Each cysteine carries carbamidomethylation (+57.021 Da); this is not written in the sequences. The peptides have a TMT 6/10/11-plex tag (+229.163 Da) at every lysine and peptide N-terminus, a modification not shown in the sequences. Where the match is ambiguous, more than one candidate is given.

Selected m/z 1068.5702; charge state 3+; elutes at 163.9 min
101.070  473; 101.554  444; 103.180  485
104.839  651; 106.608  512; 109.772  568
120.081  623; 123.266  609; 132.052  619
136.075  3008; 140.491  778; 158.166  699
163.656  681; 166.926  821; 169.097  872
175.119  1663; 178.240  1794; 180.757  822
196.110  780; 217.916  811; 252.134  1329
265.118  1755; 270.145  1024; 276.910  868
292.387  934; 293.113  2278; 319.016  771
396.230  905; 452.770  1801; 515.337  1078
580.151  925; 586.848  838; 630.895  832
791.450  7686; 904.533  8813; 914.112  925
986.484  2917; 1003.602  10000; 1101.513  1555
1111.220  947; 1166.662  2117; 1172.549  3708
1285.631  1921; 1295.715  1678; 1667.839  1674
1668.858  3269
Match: LTAFELVYEQIPATLIADSTAAAAMAHR
Match probability: 90%
Molecular formula: C141[13C]4H232N35[15N]O43S
Observed mass: 3202.689 Da
Residues whose order the peaks leave open: L1-A3, F4-E5, Q10-I11, P12-L15, S19-H27
Ion assignments:
* 101.070 = imm(Q)
* 120.081 = imm(F)
* 136.075 = imm(Y)
* 169.097 = int PA
* 175.119 = y(1)
* 252.134 = int PAT-H2O
* 265.118 = int YE-CO
* 270.145 = int PAT
* 293.113 = int YE
* 515.337 = b(3)
* 791.450 = b(5)
* 904.533 = b(6)
* 986.484 = y(10)
* 1003.602 = b(7)
* 1101.513 = y(11)
* 1166.662 = b(8)
* 1172.549 = y(12)
* 1285.631 = y(13)
* 1295.715 = b(9)
* 1667.839 = y(17)

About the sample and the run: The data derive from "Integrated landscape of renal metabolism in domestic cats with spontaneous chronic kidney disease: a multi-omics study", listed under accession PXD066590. The sample was prepared from Felis catus. Recorded for this sample: material: kidney medulla. The protease here was trypsin. MS instrument: Orbitrap Fusion Lumos.